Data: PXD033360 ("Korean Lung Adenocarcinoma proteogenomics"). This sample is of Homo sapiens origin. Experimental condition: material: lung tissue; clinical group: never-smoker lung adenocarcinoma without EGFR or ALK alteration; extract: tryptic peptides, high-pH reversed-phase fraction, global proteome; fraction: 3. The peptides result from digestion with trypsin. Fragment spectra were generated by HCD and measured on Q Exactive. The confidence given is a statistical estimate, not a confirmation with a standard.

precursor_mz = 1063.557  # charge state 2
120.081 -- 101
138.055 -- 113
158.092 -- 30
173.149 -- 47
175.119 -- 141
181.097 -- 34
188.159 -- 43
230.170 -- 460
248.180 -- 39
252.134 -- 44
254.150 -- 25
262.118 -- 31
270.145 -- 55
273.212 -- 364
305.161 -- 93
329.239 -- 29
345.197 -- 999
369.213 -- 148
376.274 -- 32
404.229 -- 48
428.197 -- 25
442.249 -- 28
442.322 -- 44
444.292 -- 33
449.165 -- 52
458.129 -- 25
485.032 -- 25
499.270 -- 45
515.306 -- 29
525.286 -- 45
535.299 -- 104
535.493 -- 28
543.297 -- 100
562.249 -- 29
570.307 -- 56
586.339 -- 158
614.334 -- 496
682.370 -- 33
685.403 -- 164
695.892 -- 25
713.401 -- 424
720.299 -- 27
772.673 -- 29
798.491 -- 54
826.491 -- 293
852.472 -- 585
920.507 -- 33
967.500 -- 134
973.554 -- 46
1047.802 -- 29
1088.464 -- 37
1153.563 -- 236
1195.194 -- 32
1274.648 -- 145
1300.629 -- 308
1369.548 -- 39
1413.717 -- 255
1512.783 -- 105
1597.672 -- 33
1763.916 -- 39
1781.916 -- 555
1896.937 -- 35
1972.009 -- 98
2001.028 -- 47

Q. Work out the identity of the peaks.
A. 175.119 (y1 +R) | 535.299 (y5) | 682.370 (y6 +F) | 852.472 (y8 +VA) | 967.500 (y9 +D) | 1153.563 (y11 +GE) | 1300.629 (y12 +F) | 1413.717 (y13 +I) | 1512.783 (y14 +V) | 1781.916 (y17 +PTA) | 345.197 (b1 +(+229.16)-D) | 442.249 (b2 +P) | 543.297 (b3 +T) | 614.334 (b4 +A) | 713.401 (b5 +V) | 826.491 (b6 +I) | 973.554 (b7 +F) | 1274.648 (b10 +GED) | 158.092 (y1-NH3) | 305.161 (y2-NH3) | 404.229 (y3-NH3) | 1763.916 (y17-H2O) | 525.286 (b3-H2O) | 515.306 (a3) | 586.339 (a4) | 798.491 (a6) | 252.134 (int. PTA-H2O) | 262.118 (int. FGG) | 270.145 (int. PTA) | 369.213 (int. PTAV) | 449.165 (int. FGED) | 120.081 (imm. F) | 230.170 (intact tag)

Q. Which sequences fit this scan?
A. (+229.16)-DPTAVIFGEDVAFGGVFR
Probability correct: 99%
Other candidates: n/a

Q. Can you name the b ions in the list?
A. b1, b2, b3, b4, b5, b6, b7 and b10.

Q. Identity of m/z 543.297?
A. At m/z 543.297 the ion is b3, which denotes the first 3 residues (DPT), charge 1+.